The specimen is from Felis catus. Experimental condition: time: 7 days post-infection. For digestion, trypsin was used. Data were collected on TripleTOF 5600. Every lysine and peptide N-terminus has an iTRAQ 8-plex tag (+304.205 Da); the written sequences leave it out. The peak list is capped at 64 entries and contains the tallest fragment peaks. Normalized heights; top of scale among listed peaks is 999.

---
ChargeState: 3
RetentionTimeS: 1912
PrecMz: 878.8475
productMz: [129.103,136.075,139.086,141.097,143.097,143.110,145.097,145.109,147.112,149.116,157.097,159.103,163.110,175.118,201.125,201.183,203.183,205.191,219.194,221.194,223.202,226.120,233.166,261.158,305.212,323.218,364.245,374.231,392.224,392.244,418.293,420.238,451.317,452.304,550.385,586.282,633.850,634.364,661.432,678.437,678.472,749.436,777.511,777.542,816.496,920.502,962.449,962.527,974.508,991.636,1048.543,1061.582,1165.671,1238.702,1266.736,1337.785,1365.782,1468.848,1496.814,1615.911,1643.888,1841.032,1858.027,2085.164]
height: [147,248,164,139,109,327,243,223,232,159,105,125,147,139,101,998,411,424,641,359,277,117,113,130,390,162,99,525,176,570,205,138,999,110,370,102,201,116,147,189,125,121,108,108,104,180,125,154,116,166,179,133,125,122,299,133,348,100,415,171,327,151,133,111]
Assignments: 451.317 -> y1 +K, 550.385 -> y2 +V, 678.437 -> y3 +Q, 777.511 -> y4 +V, 991.636 -> y6 +LT, 749.436 -> y10^2, 392.244 -> b1 +S, 1266.736 -> b6, 633.850 -> b6^2, 1365.782 -> b7 +V, 1496.814 -> b8 +M, 1643.888 -> b9 +F, 1858.027 -> b11 +LT, 2085.164 -> b13 +VQ, 920.502 -> b11-18^2, 364.245 -> a1, 1337.785 -> a7, 305.212 -> cleaved tag
Candidates, best first:
  SPSKEEVMFLTVQVK (confidence 0.99)
Formula: C98[13C]21H200N27[15N]3O33S
Monoisotopic mass: 2633.5230 Da
Organism: Felis catus
Neutral mass: 2633.521 Da
Order not shown by the fragments: P2-E5, L10-T11